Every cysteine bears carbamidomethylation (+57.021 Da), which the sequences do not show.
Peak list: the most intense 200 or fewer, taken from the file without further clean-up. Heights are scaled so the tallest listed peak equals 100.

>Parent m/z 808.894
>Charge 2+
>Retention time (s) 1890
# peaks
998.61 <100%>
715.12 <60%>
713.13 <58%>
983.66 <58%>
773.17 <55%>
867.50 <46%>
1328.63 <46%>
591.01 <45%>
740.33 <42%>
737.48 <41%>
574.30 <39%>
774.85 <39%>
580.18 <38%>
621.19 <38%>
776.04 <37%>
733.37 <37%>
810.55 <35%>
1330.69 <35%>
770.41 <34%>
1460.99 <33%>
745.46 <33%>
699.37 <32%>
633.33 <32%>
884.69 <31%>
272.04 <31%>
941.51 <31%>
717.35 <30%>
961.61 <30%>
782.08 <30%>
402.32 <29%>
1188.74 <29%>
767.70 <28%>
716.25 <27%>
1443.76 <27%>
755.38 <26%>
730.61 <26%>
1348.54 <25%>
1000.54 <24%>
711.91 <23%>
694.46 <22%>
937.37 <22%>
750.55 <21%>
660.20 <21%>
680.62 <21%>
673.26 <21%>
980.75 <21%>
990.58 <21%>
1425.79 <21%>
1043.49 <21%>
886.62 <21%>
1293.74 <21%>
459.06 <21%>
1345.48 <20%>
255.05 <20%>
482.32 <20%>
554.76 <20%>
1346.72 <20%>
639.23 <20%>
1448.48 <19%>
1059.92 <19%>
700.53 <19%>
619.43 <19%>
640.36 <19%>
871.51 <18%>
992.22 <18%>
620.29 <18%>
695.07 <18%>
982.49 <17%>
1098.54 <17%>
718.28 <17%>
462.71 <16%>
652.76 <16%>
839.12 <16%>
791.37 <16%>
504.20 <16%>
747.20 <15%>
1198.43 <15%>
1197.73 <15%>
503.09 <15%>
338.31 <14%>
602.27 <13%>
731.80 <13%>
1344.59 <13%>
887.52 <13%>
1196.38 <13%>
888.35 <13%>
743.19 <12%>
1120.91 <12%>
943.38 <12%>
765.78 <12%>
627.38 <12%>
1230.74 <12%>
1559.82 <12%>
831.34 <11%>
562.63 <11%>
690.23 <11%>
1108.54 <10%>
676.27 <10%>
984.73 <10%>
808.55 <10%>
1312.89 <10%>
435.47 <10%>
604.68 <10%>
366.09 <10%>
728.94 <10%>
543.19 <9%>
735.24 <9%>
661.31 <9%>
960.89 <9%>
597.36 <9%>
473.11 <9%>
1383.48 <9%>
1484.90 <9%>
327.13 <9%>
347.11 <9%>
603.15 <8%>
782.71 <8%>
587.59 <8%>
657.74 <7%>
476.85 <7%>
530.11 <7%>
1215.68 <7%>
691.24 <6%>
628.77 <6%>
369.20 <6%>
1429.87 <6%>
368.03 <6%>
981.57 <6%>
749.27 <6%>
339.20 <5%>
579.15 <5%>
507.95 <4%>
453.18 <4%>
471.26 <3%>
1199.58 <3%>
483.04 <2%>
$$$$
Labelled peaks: y3 +LNR = 402.32, y6 +VTQ = 730.61, y8 +PG = 884.69, y9 +N = 998.61, y12 +DW(diox)E = 1460.99, b2 +RD = 272.04, b4 +W(diox)E = 619.43, b5 +N = 733.37, b10 = 1215.68, b11 +L = 1328.63, y12-NH3 = 1443.76, b2-NH3 = 255.05, b3-NH3 = 473.11, b4-NH3 = 602.27, b12-NH3 = 1425.79, y6 iso1 = 731.80
Possible identities:
  RDW(diox)ENPGVTQLNR (confidence 0.85)
Chemical formula: C67H105N23O24
Monoisotopic mass: 1615.7703 Da
Explained intensity: 17%
Bond coverage: 7 of 12
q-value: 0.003
Source protein: Beta-galactosidase (lacZ, P00722)
Observed mass: 1615.773 Da

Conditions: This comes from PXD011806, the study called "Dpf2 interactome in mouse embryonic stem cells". Species sampled: Mus musculus. Proteins were subjected to digestion with trypsin. Note that the data were acquired on LTQ Orbitrap Velos with CID fragmentation. Fragments were measured at unit resolution, so match them within 0.5 m/z.